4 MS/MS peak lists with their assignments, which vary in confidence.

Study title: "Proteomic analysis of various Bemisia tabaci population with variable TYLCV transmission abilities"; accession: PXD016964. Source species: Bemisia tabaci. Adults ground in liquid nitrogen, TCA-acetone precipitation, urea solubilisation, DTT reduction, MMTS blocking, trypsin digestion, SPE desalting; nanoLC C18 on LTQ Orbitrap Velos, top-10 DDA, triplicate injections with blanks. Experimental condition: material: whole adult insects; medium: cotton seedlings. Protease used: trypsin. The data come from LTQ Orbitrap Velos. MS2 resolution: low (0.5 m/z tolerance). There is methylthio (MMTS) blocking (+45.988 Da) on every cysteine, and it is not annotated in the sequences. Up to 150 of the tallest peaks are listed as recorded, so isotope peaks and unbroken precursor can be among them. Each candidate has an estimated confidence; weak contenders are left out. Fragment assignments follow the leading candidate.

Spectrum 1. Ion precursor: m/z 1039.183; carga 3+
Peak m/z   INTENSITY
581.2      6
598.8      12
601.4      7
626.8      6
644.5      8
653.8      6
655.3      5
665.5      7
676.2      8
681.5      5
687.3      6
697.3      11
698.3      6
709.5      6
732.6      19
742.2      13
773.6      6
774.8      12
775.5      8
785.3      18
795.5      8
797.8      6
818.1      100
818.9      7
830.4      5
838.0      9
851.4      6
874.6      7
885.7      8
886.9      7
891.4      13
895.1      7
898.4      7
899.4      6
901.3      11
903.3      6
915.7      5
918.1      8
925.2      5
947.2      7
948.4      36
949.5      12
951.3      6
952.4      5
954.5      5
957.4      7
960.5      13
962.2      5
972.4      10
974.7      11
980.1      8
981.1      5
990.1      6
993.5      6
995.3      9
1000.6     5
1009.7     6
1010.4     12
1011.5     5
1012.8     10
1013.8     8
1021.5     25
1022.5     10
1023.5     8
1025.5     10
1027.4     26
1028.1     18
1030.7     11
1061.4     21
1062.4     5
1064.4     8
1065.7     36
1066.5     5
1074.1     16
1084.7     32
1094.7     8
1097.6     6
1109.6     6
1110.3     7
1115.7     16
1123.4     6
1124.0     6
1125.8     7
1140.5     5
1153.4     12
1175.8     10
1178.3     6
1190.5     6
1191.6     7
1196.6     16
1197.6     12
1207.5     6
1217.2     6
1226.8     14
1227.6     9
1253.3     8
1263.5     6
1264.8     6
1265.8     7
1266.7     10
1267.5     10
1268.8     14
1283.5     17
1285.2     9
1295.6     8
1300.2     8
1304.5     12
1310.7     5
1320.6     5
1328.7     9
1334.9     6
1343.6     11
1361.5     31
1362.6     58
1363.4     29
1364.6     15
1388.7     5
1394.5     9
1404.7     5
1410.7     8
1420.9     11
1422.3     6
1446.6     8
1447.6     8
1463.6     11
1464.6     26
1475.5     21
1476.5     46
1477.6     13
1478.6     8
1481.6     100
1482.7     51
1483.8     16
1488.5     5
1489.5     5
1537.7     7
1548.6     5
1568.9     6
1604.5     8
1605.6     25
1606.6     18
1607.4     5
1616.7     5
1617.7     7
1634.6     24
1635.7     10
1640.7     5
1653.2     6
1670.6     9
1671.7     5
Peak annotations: y8 at 891.4, y9 at 948.4, y10 at 1061.4, y13 at 1304.5, y14 at 1361.5, y15 at 1476.5, y16++ at 774.8, y17 at 1634.6, y17++ at 818.1, y20++ at 960.5, y21++ at 1010.4, y22++ at 1074.1, b8 at 898.4, b11 at 1196.6, b14 at 1481.6, b21++ at 1028.1, b22++ at 1084.7, b26++ at 1283.5, b14-H2O at 1463.6, b14-NH3 at 1464.6, b29-H2O++ at 1410.7, b7 or b15++ at 785.3, y27++ or y14-H2O at 1343.6, y9 isotope at 949.5, y10 isotope at 1062.4, b11 isotope at 1197.6, y15 isotope at 1477.6, b14 isotope at 1482.7, y17 isotope at 1635.7
Peptide call: QVTTPEEIAQVATISAN(+0.98)GDGAIGNLISDAMK
Confidence: 90%
Protein: Heat shock protein 60 (BEMITA_LOCUS8461, A0A7S5HG04)
Protein positions: 159-189
Precursor neutral mass: 3114.527 Da

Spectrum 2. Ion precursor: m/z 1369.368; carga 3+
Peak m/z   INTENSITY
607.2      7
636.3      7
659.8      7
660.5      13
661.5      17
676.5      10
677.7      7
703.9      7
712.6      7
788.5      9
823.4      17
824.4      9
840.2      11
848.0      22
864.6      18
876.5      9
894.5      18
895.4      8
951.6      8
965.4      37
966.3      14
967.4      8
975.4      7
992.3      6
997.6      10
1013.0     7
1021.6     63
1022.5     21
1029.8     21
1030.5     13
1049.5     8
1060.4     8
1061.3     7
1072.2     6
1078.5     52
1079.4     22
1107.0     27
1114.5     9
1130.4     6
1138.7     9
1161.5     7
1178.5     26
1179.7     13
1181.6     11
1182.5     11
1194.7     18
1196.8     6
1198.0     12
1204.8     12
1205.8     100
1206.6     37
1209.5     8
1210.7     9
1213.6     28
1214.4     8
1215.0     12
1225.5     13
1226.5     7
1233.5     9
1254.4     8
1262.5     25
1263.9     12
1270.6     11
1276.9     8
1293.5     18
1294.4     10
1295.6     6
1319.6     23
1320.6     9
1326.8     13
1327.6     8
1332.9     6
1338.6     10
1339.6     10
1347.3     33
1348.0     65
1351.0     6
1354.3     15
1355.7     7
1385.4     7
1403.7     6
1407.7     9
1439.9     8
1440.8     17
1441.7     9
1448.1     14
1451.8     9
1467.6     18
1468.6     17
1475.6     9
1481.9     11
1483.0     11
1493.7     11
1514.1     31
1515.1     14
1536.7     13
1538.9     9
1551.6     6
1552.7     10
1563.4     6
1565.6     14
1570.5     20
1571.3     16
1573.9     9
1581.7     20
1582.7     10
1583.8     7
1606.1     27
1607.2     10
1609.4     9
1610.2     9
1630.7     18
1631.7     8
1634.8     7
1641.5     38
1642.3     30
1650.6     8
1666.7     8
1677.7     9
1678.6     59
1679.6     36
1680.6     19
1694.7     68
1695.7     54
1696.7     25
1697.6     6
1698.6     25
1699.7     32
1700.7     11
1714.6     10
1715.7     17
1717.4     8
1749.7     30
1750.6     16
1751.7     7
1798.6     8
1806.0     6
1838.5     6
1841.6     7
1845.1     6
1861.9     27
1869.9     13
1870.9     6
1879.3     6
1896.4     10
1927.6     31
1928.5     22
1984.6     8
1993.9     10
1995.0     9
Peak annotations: y6 at 660.5, y7 at 788.5, y12 at 1407.7, y13 at 1536.7, y14 at 1699.7, y15 at 1798.6, y19++ at 1107.0, y21++ at 1205.8, y22++ at 1262.5, y23++ at 1319.6, y25++ at 1440.8, y26++ at 1514.1, y28++ at 1606.1, y29++ at 1641.5, y31++ at 1749.7, y34++ at 1927.6, y35++ at 1984.6, b5 at 607.2, b7 at 823.4, b8 at 894.5, b9 at 965.4, b11 at 1225.5, b12 at 1354.3, b13 at 1467.6, b14 at 1581.7, b15 at 1694.7, b15++ at 848.0, b18++ at 975.4, y10-H2O at 1161.5, b10-H2O at 1060.4, b15-NH3 at 1677.7, b10 or y18++ at 1078.5, b7 isotope at 824.4, b8 isotope at 895.4, b9 isotope at 966.3, b10-H2O isotope at 1061.3, b11 isotope at 1226.5, b13 isotope at 1468.6, b14 isotope at 1582.7, b15 isotope at 1695.7, y14 isotope at 1700.7
Peptide call: HLDQLTDAAIM(+15.99)ELNLPTGIPFVYELDEN(+0.98)FKPVVSMK picked at isotope +1
Confidence: 50%
Alternative assignments: HLDQLTDAAIM(+15.99)ELNLPTGIPFVYELDENFKPVVSMK picked at isotope +2 25%; HLDQLTDAAIM(+15.99)ELN(+0.98)LPTGIPFVYELDENFKPVVSMK picked at isotope +1 10%; anything else 15%
A deamidated peptide is hard to tell from a heavier isotope of the unmodified one.
Protein: Phosphoglycerate mutase (BEMITA_LOCUS7325, A0A7S5HG58)
Protein positions: 197-232
Precursor neutral mass: 4105.082 Da (M+1 peak)

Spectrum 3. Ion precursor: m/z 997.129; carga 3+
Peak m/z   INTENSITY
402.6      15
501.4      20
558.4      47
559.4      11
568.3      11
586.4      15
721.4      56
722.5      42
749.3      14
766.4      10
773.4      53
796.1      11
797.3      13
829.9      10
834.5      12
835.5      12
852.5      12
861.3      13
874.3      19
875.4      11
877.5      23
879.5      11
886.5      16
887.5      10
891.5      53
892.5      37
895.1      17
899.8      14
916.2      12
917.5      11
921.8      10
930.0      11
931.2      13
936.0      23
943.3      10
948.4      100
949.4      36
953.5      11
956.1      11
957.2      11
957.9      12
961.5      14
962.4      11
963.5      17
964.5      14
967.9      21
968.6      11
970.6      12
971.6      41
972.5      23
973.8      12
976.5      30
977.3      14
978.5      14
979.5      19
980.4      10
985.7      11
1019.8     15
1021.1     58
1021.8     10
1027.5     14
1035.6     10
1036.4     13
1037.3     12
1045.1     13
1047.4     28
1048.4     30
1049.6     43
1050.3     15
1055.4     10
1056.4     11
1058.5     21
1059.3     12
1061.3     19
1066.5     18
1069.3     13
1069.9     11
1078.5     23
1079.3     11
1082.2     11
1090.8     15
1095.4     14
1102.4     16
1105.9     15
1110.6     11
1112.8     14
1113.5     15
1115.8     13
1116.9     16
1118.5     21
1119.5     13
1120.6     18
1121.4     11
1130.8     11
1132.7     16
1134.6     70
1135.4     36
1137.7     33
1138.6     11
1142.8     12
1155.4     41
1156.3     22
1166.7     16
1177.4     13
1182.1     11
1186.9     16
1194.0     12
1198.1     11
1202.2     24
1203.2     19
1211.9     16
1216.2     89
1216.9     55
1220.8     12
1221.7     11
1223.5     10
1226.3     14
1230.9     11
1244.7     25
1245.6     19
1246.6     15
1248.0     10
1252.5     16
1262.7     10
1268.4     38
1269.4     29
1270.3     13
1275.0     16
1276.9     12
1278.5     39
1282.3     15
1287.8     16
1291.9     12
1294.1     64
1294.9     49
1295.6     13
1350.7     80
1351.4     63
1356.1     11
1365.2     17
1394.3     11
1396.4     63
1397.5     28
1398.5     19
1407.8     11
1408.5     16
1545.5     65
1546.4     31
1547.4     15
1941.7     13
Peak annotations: y4 at 501.4, y5 at 558.4, y6 at 721.4, y7 at 834.5, y8 at 891.5, y9 at 948.4, y10 at 1047.4, y11 at 1118.5, y17++ at 917.5, y19++ at 1056.4, y20++ at 1120.6, y21++ at 1202.2, b6 at 749.3, b9 at 1155.4, b10 at 1268.4, b11 at 1396.4, b12 at 1545.5, b14++ at 886.5, b15++ at 936.0, b16 at 1941.7, b16++ at 971.6, b17++ at 1021.1, b18++ at 1049.6, b20++ at 1134.6, b21++ at 1216.2, b22++ at 1244.7, b23++ at 1294.1, b24++ at 1350.7, b25++ at 1407.8, b7 or b14-H2O++ at 877.5, y5 isotope at 559.4, y8 isotope at 892.5, y9 isotope at 949.4, y11 isotope at 1119.5, b9 isotope at 1156.3, b10 isotope at 1269.4, b11 isotope at 1397.5, b12 isotope at 1546.4
Peptide call: LM(+15.99)EPVYQCEIQCPEVAVGGIYGVLNR picked at isotope +1
Confidence: 90%
Protein: Elongation factor 2 (BEMITA_LOCUS321, A0A7S5LK64)
Protein positions: 726-751
Precursor neutral mass: 2988.365 Da (M+1 peak)

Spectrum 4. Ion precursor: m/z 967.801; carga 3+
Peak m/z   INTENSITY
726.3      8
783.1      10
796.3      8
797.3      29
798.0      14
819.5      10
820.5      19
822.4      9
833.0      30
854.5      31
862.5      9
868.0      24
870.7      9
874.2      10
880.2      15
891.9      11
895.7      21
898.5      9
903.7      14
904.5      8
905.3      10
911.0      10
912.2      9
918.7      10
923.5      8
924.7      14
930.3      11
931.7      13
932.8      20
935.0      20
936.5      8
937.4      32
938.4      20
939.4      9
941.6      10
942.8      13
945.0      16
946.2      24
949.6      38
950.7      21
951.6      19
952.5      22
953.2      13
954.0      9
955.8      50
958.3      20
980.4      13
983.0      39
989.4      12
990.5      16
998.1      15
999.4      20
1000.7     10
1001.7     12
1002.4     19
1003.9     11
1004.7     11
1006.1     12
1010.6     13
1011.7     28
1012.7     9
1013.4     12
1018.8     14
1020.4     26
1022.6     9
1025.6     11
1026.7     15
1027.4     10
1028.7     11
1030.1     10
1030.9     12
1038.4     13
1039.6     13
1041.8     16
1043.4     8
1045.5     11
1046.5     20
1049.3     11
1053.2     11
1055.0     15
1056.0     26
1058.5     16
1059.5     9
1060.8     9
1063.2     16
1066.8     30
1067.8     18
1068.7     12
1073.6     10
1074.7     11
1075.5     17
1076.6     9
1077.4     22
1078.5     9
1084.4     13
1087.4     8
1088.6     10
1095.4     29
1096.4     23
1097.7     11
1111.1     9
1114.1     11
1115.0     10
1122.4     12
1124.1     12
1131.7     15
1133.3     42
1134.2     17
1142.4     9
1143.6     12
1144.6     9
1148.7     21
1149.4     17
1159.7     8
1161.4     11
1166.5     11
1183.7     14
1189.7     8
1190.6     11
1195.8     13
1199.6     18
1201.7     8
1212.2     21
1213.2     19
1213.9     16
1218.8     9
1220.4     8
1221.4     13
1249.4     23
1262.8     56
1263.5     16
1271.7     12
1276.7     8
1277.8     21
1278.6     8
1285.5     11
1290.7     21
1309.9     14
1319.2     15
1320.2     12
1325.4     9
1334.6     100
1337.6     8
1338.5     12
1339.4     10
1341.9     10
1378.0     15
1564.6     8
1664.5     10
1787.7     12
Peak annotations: y9 at 937.4, y10 at 1038.4, y11 at 1095.4, y12 at 1166.5, y19++ at 941.6, y26++ at 1271.7, b13 at 1338.5, b14++ at 726.3, b15 at 1564.6, b17++ at 868.0, b22++ at 1075.5, y26-H2O++ at 1262.8, y9 isotope at 938.4, y11 isotope at 1096.4, b13 isotope at 1339.4
Peptide call: NMITGTSQADCAVLIVAAGTGEFEAGISK picked at isotope +1
Confidence: 35%
Alternative assignments: N(+0.98)MITGTSQADCAVLIVAAGTGEFEAGISK 30%; NMITGTSQ(+0.98)ADCAVLIVAAGTGEFEAGISK 15%; anything else 20%
Protein: Elongation factor 1-alpha (BEMITA_LOCUS5462, A0A9P0F055)
Protein positions: 101-129
Precursor neutral mass: 2900.381 Da (M+1 peak)